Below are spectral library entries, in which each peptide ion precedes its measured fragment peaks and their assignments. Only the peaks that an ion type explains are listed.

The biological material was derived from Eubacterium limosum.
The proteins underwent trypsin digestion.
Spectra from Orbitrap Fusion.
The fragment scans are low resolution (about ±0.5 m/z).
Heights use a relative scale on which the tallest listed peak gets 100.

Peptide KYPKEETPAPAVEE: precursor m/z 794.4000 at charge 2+
292.13 10 b2
544.20 53 y5
606.84 16 b11^2
656.48 58 b12^2
712.22 47 y7
713.15 12 y7 M+1
720.98 100 b13^2
730.45 40 y13^2
757.33 13 b6-H2O
785.28 60 precursor-H2O^2
858.39 9 b7-H2O
876.53 17 b7
1044.61 72 b9
1045.55 29 b9 M+1
1212.64 16 b11
1296.59 65 y12
1297.58 17 y12 M+1
1311.60 23 b12
1312.69 10 b12 M+1
P(correct): 0.99

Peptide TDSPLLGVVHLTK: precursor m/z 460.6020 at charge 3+
188.96 4 a2
199.12 3 b2-H2O
217.08 18 b2
304.16 3 b3
377.24 4 y7^2
382.74 16 y11-H2O^3
454.71 100 precursor-H2O^3
490.31 2 y9^2
538.96 29 y10^2
573.53 14 y11-H2O^2
582.29 62 y11^2
640.11 6 y12^2
P(correct): 0.99

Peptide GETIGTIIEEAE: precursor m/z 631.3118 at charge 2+
288.21 9 b3
348.16 11 y3
383.18 11 b4-H2O
477.27 62 y4
541.34 24 b6-H2O
559.39 50 b6
560.32 10 b6 M+1
590.39 100 y5
591.40 18 y5 M+1
622.78 90 precursor-H2O^2
654.33 25 b7-H2O
672.43 56 b7
673.41 12 b7 M+1
703.40 58 y6
767.52 19 b8-H2O
785.54 50 b8
861.46 21 y8
914.62 23 b9
1043.50 12 b10
1114.60 24 b11
1115.69 15 b11 M+1
P(correct): 0.99